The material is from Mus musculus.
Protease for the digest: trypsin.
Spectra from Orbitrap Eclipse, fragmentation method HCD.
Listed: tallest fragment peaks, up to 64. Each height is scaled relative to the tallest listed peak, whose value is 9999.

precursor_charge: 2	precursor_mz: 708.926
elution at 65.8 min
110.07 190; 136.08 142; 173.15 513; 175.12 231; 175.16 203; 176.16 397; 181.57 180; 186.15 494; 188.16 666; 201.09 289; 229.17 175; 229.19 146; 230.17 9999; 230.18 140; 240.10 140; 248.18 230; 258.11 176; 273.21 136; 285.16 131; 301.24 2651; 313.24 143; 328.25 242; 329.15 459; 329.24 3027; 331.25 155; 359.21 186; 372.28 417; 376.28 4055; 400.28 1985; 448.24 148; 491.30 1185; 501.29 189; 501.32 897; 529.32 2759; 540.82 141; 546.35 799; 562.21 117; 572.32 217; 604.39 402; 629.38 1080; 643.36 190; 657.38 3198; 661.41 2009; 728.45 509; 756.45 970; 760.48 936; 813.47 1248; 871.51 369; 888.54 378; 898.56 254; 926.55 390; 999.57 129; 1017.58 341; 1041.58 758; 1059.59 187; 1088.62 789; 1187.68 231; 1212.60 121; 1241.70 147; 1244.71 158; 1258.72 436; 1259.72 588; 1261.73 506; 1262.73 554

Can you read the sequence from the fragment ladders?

The precursor sits at m/z 708.926 with charge 2+, so the neutral mass is 1415.837 Da.

y series, reading in from the C-terminus, initial value water plus a proton (19.018):
y1 376.28: +357.26 = K(+229.16)
y2 491.30: +115.02 = D
y3 604.39: +113.09 = L/I
y4 661.41: +57.02 = G
y5 760.48: +99.07 = V
y6 888.54: +128.06 = Q
y7 1017.58: +129.04 = E
y8 1088.62: +71.04 = A
MH+ minus the last y ion: 328.22 = V with the terminal +229.16

b ions, from the N-terminus, starting at a proton (1.007):
b1 329.24: +328.23 = V with the terminal +229.16
b2 400.28: +71.04 = A
b3 529.32: +129.04 = E
b4 657.38: +128.06 = Q
b5 756.45: +99.07 = V
b6 813.47: +57.02 = G
b7 926.55: +113.08 = L/I
b8 1041.58: +115.03 = D
How far from the last b ion to MH+ minus water? 357.25 = K(+229.16)

With a calculated mass of 1415.839 Da, [TMT6plex]-VAEQVGIDK[TMT6plex] is the matched peptide. The mass differences alone cannot distinguish L from I.

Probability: 0.99
Annotated peaks:
y1	376.28
y2	491.30
y3	604.39
y4	661.41
y5	760.48
y6	888.54
y7	1017.58
y8	1088.62
b1	329.24
b2	400.28
b3	529.32
b4	657.38
b5	756.45
b6	813.47
b7	926.55
b8	1041.58
y6-NH3	871.51
y7-H2O	999.57
a1	301.24
a2	372.28
a3	501.32
a4	629.38
a5	728.45
a7	898.56
internal AE	201.09
internal EQ-H2O	240.10
internal EQ	258.11
internal QVG	285.16
internal AEQ	329.15
tag ion	230.17